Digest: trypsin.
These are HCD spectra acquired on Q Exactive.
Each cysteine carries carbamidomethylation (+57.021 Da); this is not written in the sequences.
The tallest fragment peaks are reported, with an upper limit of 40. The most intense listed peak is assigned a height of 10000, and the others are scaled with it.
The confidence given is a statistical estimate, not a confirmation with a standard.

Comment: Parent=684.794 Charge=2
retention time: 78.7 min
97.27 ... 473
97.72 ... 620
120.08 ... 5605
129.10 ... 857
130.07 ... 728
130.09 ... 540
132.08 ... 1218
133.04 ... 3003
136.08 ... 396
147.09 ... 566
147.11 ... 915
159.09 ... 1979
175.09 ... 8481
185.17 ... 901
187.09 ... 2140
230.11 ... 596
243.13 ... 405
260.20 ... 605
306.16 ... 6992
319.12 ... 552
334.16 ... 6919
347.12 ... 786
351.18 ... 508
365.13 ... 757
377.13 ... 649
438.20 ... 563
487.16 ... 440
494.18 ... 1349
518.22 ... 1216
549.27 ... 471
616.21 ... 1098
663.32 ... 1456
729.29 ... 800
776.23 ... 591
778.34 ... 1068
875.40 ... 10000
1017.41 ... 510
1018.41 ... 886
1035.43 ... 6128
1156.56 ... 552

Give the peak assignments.
| m/z | ion |
|---|---|
| 875.40 | y7 |
| 306.16 | a2 |
| 334.16 | b2 |
| 1035.43 | y8 |
| 120.08 | F immonium |
| 133.04 | C(cam) immonium |
| 159.09 | W immonium |
| 663.32 | y5 |
| 494.18 | b3 |
| 518.22 | y8(2+) |
| 616.21 | PDNCE internal |
| 778.34 | y6 |
| 147.11 | y1 |
| 1018.41 | y8-NH3 |
| 129.10 | y1-H2O |
| 729.29 | PDNCEI internal |
| 347.12 | WC internal |
| 260.20 | y2 |
| 438.20 | y7(2+) |
| 319.12 | WC-CO internal |
| 130.09 | y1-NH3 |
| 1017.41 | y8-H2O |
| 549.27 | y4 |
| 487.16 | CPDN internal |
| 243.13 | EI internal |

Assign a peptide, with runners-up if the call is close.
{"FWCPDNCEIK": "99%"}

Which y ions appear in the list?
y1, y2, y4, y5, y6, y7 and y8.

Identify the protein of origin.
ADF-H domain-containing protein (NEMVEDRAFT_v1g236923, A7S4X7), residues 87 to 96.

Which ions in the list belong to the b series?
b2 and b3.